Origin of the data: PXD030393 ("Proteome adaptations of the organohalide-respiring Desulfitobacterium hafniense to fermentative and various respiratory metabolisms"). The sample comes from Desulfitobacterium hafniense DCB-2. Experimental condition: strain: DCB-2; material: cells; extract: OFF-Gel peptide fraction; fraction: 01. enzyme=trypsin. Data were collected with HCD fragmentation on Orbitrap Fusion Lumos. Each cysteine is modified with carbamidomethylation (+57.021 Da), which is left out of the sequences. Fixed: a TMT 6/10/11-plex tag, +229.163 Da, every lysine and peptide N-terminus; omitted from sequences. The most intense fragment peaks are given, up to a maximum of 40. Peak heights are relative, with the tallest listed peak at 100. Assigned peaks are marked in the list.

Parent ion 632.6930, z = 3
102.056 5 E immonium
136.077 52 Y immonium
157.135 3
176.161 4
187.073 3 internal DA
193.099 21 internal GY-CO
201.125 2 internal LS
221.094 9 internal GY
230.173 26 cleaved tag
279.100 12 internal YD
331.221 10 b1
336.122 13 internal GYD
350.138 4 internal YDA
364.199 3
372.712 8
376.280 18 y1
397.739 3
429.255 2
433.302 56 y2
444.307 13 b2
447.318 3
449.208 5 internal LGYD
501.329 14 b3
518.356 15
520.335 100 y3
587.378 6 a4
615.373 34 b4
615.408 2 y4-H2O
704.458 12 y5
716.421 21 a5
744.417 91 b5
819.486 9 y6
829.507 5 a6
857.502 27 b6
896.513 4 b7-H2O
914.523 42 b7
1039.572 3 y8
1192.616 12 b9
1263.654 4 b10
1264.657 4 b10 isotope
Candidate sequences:
* TLGNELGYDALSGK, 99%
Modified residues: only the fixed ones
Chemical formula: C78[13C]8H140N18[15N]2O27
Mass error: +8.7 ppm
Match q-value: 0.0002
Taxon: Desulfitobacterium hafniense
Observed mass: 1895.057 Da